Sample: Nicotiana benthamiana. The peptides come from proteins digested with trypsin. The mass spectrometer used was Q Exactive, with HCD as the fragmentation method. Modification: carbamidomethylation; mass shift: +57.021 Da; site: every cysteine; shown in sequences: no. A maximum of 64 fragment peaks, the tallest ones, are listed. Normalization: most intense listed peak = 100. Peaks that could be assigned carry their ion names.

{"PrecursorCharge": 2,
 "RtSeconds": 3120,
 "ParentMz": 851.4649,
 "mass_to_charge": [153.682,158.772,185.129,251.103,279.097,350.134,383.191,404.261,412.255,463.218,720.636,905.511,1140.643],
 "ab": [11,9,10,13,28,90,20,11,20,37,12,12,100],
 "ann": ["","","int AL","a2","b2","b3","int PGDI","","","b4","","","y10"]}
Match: DYALVPGDIWLQALK 0.90
Monoisotopic mass: 1700.9138 Da
Precursor neutral mass: 1700.915 Da